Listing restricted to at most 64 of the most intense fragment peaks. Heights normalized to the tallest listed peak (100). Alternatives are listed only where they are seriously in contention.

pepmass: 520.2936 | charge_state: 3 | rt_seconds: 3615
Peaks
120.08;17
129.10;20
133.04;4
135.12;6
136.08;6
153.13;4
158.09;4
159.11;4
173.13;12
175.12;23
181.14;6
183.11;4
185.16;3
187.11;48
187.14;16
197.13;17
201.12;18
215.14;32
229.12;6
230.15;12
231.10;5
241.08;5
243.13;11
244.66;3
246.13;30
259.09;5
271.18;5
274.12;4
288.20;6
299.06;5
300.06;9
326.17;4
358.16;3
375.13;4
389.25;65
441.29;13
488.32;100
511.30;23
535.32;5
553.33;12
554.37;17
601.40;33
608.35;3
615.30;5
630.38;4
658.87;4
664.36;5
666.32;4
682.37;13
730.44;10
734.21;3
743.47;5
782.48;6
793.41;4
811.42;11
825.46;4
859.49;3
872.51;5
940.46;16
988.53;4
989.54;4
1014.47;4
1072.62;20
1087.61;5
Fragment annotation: y1-17 at 158.09, int VT-28 at 173.13, y1 at 175.12, int VT-18 at 183.11, int VT at 201.12, a2 at 215.14, int VE at 229.12, int TK at 230.15, int EE-28 at 231.10, int EE-18 at 241.08, b2 at 243.13, y4(2+) at 244.66, int EE at 259.09, y2-17 at 271.18, y2 at 288.20, b3-18 at 326.17, int VEE at 358.16, y3 at 389.25, y4 at 488.32, b5-18 at 553.33, y5 at 601.40, y10(2+) at 608.35, y11(2+) at 658.87, b6-18 at 682.37, y6 at 730.44, b7-18 at 811.42, y7 at 859.49, b8-18 at 940.46, y8 at 988.53, y9 at 1087.61
Interpretation: ELTKVEEEIVTLR (confidence 99%)
Elemental formula: C68H119N17O24
Precursor mass error: -1.5 ppm
Explained intensity: 57%
Source protein: Tumor protein D54 (TPD52L2, O43399)
Location: 52-64
Protein's organism: Homo sapiens
Residues the ladder does not order: E1-L2

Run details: Organism(s): Homo sapiens. The sample: strain: HCA2-hTert; material: primary fibroblasts; genotype: ATG7 knockout; treatment: heavy SILAC labeling (13C6 Arg, 13C6 Lys); time: 6 days of labeling; medium: SILAC MEM with 15% dialyzed FBS; setting: confluent quiescent culture. Fragmentation = HCD.